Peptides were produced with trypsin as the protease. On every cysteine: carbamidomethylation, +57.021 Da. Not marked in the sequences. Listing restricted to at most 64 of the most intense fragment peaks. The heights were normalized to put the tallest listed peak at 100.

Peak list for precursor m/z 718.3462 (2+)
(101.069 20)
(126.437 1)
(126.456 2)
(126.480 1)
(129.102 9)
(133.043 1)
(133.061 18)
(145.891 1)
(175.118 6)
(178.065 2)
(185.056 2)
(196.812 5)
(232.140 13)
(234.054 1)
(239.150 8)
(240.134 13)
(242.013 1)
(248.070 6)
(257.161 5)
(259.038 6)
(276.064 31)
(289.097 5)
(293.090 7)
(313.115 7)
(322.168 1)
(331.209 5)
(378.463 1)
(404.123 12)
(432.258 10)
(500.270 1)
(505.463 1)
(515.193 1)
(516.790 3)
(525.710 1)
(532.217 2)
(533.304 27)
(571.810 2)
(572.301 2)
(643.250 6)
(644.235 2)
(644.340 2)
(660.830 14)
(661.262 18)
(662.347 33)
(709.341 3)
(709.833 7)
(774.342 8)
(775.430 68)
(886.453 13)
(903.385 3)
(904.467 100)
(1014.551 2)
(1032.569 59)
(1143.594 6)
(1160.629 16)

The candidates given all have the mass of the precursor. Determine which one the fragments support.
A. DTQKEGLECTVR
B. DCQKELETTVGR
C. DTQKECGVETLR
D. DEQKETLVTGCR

Answer: B
Looking at matched b and y ions, we get 2 for A, 18 for B, 2 for C and 2 for D.

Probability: 0.99
Peak identities: {"175.118": "y1", "232.140": "y2", "331.209": "y3", "432.258": "y4", "533.304": "y5", "662.347": "y6", "775.430": "y7", "904.467": "y8", "1032.569": "y9", "516.790": "y9++", "1160.629": "y10", "660.830": "y11++", "276.064": "b2", "404.123": "b3", "532.217": "b4", "661.262": "b5", "774.342": "b6", "903.385": "b7", "644.340": "y6-H2O", "886.453": "y8-H2O", "1014.551": "y9-H2O", "1143.594": "y10-NH3", "571.810": "y10-H2O++", "572.301": "y10-NH3++", "515.193": "b4-NH3", "643.250": "b5-H2O", "644.235": "b5-NH3", "248.070": "a2", "709.341": "precursor-H2O++", "709.833": "precursor-NH3++", "257.161": "int(QK)", "289.097": "int(CQ)", "500.270": "int(KELE)", "133.043": "C(cam) immonium"}